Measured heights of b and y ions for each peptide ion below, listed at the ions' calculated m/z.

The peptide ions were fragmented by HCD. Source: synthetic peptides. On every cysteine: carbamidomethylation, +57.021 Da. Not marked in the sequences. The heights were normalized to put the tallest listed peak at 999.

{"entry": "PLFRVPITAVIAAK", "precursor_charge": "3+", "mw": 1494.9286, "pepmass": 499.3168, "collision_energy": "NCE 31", "mz": [643.4032,699.9452,355.7210,673.4243,613.3820,307.1947,498.3055,147.1128,402.2711,289.1870,218.1499,501.3395,572.3766,211.1441,412.2631,823.5189,462.7869,675.4188,547.8397,995.6036,257.6605,1094.6721,514.3137,786.5084,569.8690,639.9003,337.2158,442.2842,604.3817,883.5612,924.5665,145.0972,251.1734,358.2125], "abundance": [999,739,629,539,340,290,260,250,240,230,220,210,210,190,170,150,140,140,130,100,80,80,60,60,50,50,40,40,40,40,40,30,20,10], "assignment": ["y(12)++","y(13)++","b(6)++","y(7)","b(5)","b(5)++","b(9)++","y(1)","y(4)","y(3)","y(2)","y(5)","y(6)","b(2)","b(7)++","b(7)","b(8)++","b(13)++","b(10)++","b(9)","b(4)++","b(10)","b(4)","y(8)","y(11)++","b(12)++","y(7)++","y(9)++","b(11)++","y(9)","b(8)","y(3)++","y(5)++","b(3)"]}

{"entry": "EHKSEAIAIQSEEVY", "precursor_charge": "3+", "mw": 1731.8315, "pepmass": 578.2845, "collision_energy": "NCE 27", "mz": [182.0812,726.8519,662.3306,776.3861,281.1496,554.2933,597.8093,795.3995,979.5208,866.4366,490.2640,1107.5793,267.1088,433.7220,395.2037,398.2034,482.2358,611.2784,682.3155,410.1922], "abundance": [999,759,260,220,170,170,120,120,110,90,60,60,50,50,30,20,20,20,20,10], "assignment": ["y(1)","b(13)++","b(12)++","b(14)++","y(2)","b(10)++","b(11)++","b(7)","b(9)","b(8)","b(9)++","b(10)","b(2)","b(8)++","b(3)","b(7)++","b(4)","b(5)","b(6)","y(3)"]}

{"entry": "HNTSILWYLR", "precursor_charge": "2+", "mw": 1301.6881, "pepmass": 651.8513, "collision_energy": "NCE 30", "mz": [1165.6365,1051.5935,252.1091,950.5458,750.4297,637.3456,863.5138,175.1190,353.1568,451.2664,666.3569,553.2729,852.4363,288.2030,440.1888,1015.4996], "abundance": [999,921,843,324,234,182,130,117,91,91,65,52,52,39,39,39], "assignment": ["y(9)","y(8)","b(2)","y(7)","y(5)","y(4)","y(6)","y(1)","b(3)","y(3)","b(6)","b(5)","b(7)","y(2)","b(4)","b(8)"]}

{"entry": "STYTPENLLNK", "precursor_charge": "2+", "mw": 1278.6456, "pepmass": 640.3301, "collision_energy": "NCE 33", "mz": [827.4622,414.2347,928.5098,189.0870,261.1557,601.3668,374.2398,1091.5731,730.4094,453.1980,487.3239,147.1128,352.1503,464.7585], "abundance": [999,310,260,210,180,140,130,120,100,80,80,60,60,30], "assignment": ["y(7)","y(7)++","y(8)","b(2)","y(2)","y(5)","y(3)","y(9)","y(6)","b(4)","y(4)","y(1)","b(3)","y(8)++"]}

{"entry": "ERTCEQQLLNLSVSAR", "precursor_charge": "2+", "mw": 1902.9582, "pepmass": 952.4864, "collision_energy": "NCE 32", "mz": [887.9651,175.1190,746.4155,1228.7008,859.4996,972.5837,519.2885,676.2719,1100.6422,333.1881,932.3890,1045.4731,1158.5571,1618.8218,286.1510,632.3726,1272.6001,523.2402,693.3457,432.2565,804.3305,246.1561,636.8037,1729.8538,1385.6842,1472.7162,579.7822,1517.7740,1571.7847,387.1987,547.2293,736.8618,1658.8167], "abundance": [999,679,390,380,370,350,340,330,240,230,210,200,200,200,190,190,170,160,140,130,120,100,100,100,90,90,80,80,80,70,70,40,40], "assignment": ["y(15)++","y(1)","y(7)","y(11)","y(8)","y(9)","y(5)","b(5)","y(10)","y(3)","b(7)","b(8)","b(9)","y(14)","b(2)","y(6)","b(10)","b(8)++","b(11)++","y(4)","b(6)","y(2)","b(10)++","b(15)","b(11)","b(12)","b(9)++","y(13)","b(13)","b(3)","b(4)","b(12)++","b(14)"]}

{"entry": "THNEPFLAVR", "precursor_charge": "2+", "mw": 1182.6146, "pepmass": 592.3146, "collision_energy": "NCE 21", "mz": [239.1139,945.5153,702.4297,482.1994,541.7907,831.4723,353.1568,175.1190,345.2245,1009.5101,274.1874,839.4046,910.4418,458.3085], "abundance": [999,839,400,330,330,160,130,60,40,40,30,20,20,10], "assignment": ["b(2)","y(8)","y(6)","b(4)","y(9)++","y(7)","b(3)","y(1)","y(3)","b(9)","y(2)","b(7)","b(8)","y(4)"]}